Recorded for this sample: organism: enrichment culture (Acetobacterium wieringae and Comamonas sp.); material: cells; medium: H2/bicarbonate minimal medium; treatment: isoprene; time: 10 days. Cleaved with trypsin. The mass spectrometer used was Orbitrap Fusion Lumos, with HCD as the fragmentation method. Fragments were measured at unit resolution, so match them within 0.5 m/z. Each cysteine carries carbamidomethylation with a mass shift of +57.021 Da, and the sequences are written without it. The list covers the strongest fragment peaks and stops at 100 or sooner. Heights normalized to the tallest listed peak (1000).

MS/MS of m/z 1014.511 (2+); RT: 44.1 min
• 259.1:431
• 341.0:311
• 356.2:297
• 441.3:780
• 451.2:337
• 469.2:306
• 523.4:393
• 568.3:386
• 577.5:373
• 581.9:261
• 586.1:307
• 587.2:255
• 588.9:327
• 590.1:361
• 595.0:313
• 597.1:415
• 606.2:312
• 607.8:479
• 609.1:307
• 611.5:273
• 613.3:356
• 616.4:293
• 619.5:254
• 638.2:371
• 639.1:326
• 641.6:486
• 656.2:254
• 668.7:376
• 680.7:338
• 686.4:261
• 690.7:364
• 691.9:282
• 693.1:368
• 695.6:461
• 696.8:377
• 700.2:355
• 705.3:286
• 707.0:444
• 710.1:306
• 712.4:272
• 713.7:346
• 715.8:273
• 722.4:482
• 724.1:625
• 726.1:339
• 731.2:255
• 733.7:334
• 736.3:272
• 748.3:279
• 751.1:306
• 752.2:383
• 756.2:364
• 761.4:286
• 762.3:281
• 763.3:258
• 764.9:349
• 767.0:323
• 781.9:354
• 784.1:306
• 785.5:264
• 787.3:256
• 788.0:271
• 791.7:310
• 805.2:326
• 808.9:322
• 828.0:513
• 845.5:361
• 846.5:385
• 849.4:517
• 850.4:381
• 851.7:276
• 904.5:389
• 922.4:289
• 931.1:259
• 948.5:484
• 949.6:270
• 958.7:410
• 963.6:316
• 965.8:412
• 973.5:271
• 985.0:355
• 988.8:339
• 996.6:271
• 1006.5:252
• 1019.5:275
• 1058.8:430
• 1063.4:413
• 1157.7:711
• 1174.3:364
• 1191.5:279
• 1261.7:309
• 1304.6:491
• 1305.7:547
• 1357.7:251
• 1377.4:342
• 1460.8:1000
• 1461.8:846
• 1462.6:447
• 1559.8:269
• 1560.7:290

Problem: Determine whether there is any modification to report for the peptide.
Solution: None.

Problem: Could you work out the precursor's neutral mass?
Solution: Neutral mass = 2 × (m/z − 1.00728) = 2027.007 Da.

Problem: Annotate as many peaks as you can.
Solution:
356.2 b4
451.2 b5-18
469.2 b5
568.3 b6
616.4 y5-17
731.2 y13(2+) or y6-17
748.3 y6
849.4 y7
922.4 y17(2+)
948.5 y8
949.6 y8 isotope
1063.4 y9
1191.5 y10
1304.6 y11
1460.8 y13
1461.8 y13 isotope
1559.8 y14
1560.7 y14 isotope

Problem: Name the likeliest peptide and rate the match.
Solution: SPNGLVGVIQDVTDDIEEK
Confidence: 0.99
Close rivals: none

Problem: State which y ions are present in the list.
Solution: y6, y7, y8, y9, y10, y11, y13, y14 and y17.

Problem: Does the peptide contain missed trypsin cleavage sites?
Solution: There are none.

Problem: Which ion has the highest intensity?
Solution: m/z 1460.8, ion y13, the last 13 residues (GVIQDVTDDIEEK), charge 1+.

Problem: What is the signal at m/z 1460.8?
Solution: Assignment for m/z 1460.8: y13, i.e. the last 13 residues (GVIQDVTDDIEEK), charge 1+.